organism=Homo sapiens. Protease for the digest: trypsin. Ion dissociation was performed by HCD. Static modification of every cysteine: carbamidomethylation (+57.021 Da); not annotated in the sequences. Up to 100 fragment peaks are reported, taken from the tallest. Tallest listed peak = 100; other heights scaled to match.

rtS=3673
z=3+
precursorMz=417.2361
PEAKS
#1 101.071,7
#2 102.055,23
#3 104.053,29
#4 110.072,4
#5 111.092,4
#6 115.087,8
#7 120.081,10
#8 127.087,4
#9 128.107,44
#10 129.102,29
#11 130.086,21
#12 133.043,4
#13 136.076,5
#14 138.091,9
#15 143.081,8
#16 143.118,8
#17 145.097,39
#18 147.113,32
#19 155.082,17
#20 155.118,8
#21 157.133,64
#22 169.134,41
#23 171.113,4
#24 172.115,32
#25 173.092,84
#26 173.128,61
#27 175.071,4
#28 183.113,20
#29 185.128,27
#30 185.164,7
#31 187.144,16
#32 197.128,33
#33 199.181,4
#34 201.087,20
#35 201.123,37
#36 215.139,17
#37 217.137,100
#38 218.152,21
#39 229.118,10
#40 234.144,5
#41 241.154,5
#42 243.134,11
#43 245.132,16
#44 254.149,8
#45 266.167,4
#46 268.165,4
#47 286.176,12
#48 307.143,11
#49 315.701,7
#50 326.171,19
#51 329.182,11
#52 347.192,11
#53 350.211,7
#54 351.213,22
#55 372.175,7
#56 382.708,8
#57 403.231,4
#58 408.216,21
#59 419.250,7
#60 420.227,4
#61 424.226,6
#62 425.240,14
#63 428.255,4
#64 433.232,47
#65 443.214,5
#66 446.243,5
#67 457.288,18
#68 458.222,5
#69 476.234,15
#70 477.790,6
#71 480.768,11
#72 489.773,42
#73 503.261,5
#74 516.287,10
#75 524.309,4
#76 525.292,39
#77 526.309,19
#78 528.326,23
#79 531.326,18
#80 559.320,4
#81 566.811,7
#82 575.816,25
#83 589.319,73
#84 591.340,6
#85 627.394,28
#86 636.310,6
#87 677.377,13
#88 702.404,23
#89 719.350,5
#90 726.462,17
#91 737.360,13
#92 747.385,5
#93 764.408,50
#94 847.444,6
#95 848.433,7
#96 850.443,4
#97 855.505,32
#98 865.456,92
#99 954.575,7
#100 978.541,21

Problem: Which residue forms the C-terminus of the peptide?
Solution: Lysine, written K.

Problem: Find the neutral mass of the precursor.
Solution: 1248.686 Da, obtained as 3 × (m/z − 1.00728).

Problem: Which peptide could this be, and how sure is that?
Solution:
1) VTALTSTRLCK, probability 99%

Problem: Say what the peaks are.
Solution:
m/z 147.113: y1+
m/z 307.143: y2+
m/z 420.227: y3+
m/z 677.377: y5+
m/z 764.408: y6+
m/z 382.708: y6++
m/z 865.456: y7+
m/z 433.232: y7++
m/z 978.541: y8+
m/z 489.773: y8++
m/z 525.292: y9++
m/z 575.816: y10++
m/z 201.123: b2+
m/z 129.102: y1-H2O+
m/z 130.086: y1-NH3+
m/z 747.385: y6-NH3+
m/z 847.444: y7-H2O+
m/z 848.433: y7-NH3+
m/z 424.226: y7-H2O++
m/z 480.768: y8-H2O++
m/z 516.287: y9-H2O++
m/z 566.811: y10-H2O++
m/z 183.113: b2-H2O+
m/z 254.149: b3-H2O+
m/z 173.128: a2+
m/z 268.165: internal-TAL-H2O
m/z 286.176: internal-TAL
m/z 133.043: imm. C(cam)
Further peaks fit a co-eluting peptide: AEPVEVVAPRGK (3+), giving b2+ 201.087, y4+ 457.288, y5+ 528.326, y6+ 627.394, y7+ 726.462, y8+ 855.505, y9+ 954.575